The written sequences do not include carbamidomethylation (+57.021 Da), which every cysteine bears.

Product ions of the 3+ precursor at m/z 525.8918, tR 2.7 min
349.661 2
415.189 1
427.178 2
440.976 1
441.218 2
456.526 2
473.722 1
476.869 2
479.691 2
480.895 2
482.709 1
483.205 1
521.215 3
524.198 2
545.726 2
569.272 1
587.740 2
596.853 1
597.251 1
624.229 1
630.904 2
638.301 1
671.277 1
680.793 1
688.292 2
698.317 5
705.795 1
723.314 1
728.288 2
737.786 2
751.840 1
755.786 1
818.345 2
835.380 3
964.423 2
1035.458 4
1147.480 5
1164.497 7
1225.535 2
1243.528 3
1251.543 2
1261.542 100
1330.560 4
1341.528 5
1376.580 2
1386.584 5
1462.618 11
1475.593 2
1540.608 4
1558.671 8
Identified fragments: 441.218: y3; 569.272: y4; 698.317: y5; 349.661: y5 2+; 835.380: y6; 964.423: y7; 482.709: y7 2+; 1035.458: y8; 1164.497: y9; 1261.542: y10; 688.292: y11 2+; 1462.618: y12; 818.345: y6-NH3; 1147.480: y9-NH3; 1243.528: y10-H2O; 723.314: y12-NH3 2+; 524.198: b5-NH3; 624.229: b11-NH3 2+; 427.178: internal-PEAE
Best hit: [Acetyl]-ASNPEAEHEQEHR - very strong
Chemical formula: C63H94N22O26; Theoretical neutral mass: 1574.6710 Da; Error: -11.0 ppm; Share of listed intensity explained: 70%; Cleavages seen: 10 of 12; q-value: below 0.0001; Protein match: Eukaryotic translation initiation factor 2 subunit gamma (PDIGIT_LOCUS14802, A0A9W4XZ79); Location: 2-14; Taxon: Periconia digitata; Residues whose order the peaks leave open: E11-R13

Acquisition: The material is from Periconia digitata. Sample details: strain: Y3 (CNCM I-4278); material: mycelium. Proteolytic enzyme: trypsin. The instrument used was timsTOF Pro.